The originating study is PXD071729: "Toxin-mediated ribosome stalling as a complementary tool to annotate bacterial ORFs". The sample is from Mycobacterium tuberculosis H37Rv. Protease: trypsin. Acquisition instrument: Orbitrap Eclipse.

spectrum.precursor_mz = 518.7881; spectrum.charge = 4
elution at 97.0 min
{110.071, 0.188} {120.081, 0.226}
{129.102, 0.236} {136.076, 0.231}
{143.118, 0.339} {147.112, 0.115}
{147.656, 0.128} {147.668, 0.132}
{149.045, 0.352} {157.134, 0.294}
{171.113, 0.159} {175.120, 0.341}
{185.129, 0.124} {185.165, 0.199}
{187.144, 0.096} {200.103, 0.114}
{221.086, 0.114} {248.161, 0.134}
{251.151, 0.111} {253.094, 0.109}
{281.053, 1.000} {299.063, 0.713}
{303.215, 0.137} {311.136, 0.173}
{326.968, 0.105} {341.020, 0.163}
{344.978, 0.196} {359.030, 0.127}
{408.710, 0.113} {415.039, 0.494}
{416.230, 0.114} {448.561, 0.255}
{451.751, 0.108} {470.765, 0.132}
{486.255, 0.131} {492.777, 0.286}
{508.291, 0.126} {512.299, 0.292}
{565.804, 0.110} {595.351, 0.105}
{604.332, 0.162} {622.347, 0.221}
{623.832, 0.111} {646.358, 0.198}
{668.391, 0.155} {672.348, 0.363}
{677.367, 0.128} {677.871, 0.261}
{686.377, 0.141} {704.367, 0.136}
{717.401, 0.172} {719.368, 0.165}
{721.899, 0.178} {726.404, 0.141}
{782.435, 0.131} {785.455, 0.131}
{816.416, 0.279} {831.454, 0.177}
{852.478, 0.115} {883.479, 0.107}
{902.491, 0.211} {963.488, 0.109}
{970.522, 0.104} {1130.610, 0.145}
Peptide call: VAAIEPHAVTLSTGNVSLHR
Certainty: highly likely, 90%
Modified residues: none | Monoisotopic mass: 2071.1174 Da | Mass error: +2.8 ppm | Explained intensity: 15% | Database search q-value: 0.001 | From protein: Conserved protein (Rv1232c, O86315) | Protein positions: 64-83 | Residues whose order the peaks leave open: V1-A2, A3-H7, A8-L11, G14-V16, S17-H19
Annotation: 175.12: y1 +R, 512.30: y4 +SLH, 782.44: y7 +GNV, 883.48: y8 +T, 970.52: y9 +S, 677.87: y13(2+), 171.11: b2 +VA, 143.12: a2, 110.07: immonium H